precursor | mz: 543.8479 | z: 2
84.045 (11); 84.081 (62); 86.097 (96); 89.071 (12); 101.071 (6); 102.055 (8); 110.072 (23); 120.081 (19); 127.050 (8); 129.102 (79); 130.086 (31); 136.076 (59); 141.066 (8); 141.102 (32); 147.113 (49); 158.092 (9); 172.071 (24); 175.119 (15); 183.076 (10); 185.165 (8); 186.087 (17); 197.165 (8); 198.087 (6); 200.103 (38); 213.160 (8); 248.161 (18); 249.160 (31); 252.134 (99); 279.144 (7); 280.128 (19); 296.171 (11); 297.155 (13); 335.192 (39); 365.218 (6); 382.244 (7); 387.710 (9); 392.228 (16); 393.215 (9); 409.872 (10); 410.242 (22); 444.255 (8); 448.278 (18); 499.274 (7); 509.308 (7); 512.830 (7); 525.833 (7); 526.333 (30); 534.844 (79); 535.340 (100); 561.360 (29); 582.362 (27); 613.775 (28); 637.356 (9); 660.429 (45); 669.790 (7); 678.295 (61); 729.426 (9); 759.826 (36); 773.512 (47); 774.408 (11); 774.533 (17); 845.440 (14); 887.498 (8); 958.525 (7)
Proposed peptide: (cam)-QKLVLLSTK (likely, 70%); alternatively QK(cam)LVLLSTK (long shot, 20%)
These differ only in where the modification sits.
Protein's organism: Nematostella vectensis | Neutral mass: 1085.681 Da
Peak assignments (best match):
  84.045 imm(Q-NH3)
  84.081 imm(K-NH3)
  86.097 imm(L/I)
  101.071 imm(Q)
  129.102 y1-H2O
  130.086 y1-NH3
  147.113 y1
  158.092 a1
  185.165 int LV-CO
  186.087 b1
  213.160 int LV
  248.161 y2
  296.171 b2-H2O
  297.155 b2-NH3
  335.192 y3
  410.242 b3-NH3
  448.278 y4
  509.308 b4-NH3
  526.333 b4
  534.844 parent-H2O^2+
  535.340 parent-NH3^2+
  561.360 y5
  660.429 y6
  773.512 y7

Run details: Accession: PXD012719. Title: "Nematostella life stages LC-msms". Species of origin: Nematostella vectensis. Protease: trypsin. Instrument and fragmentation method: Q Exactive, HCD.